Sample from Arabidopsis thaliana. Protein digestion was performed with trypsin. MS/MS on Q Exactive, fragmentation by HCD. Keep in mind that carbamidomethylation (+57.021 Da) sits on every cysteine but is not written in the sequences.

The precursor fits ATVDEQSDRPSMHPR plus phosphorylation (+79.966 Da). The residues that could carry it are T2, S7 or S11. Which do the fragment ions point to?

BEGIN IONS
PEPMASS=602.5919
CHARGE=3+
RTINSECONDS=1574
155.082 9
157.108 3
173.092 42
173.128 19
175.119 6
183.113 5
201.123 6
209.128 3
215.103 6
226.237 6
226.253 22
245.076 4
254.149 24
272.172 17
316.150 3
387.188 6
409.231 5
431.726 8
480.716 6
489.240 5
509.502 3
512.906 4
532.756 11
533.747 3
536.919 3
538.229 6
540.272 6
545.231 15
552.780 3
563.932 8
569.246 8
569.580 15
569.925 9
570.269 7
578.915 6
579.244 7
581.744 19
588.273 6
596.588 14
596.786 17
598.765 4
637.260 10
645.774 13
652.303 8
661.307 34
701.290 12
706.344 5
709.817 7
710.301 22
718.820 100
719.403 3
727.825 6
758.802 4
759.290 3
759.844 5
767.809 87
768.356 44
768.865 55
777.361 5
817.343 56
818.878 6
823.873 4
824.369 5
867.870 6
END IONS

Position of the modification: S11. Written out: ATVDEQSDRPS(ph)MHPR. y(7)^2+ at 480.716 and y(8)^2+ at 538.229 will fit S11 but will not fit S7. S11, not T2, is consistent with b(2) at 173.092, y(11)^2+ at 710.301 and y(13)^2+ at 817.343.

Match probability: 99%
Peak annotations: 718.82 -> b(13)-H3PO4^2+; 767.81 -> b(13)^2+; 817.34 -> y(13)^2+; 768.36 -> y(13)-H3PO4^2+; 173.09 -> b(2); 661.31 -> y(11)-H3PO4^2+; 254.15 -> b(3)-H2O; 710.30 -> y(11)^2+; 173.13 -> internal-TV-CO; 581.74 -> y(9)^2+; 596.79 -> y(10)-H3PO4^2+; 272.17 -> y(2); 545.23 -> y(13)^3+; 596.59 -> prec-H2O^3+; 645.77 -> y(10)^2+; 701.29 -> y(11)-H2O^2+; 532.76 -> y(9)-H3PO4^2+; 637.26 -> y(10)-NH3^2+; 155.08 -> b(2)-H2O; 431.73 -> y(7)-H3PO4^2+; 540.27 -> y(4); 818.88 -> y(14)-H3PO4^2+; 201.12 -> internal-TV; 578.92 -> y(14)^3+; 538.23 -> y(8)^2+; 215.10 -> internal-VD; 867.87 -> y(14)^2+; 175.12 -> y(1); 387.19 -> b(4); 480.72 -> y(7)^2+; 489.24 -> y(8)-H3PO4^2+; 706.34 -> y(6)-H3PO4; 409.23 -> y(3); 183.11 -> internal-TV-H2O; 245.08 -> internal-DE; 758.80 -> b(13)-H2O^2+; 316.15 -> internal-TVD; 759.29 -> b(13)-NH3^2+; 157.11 -> y(1)-H2O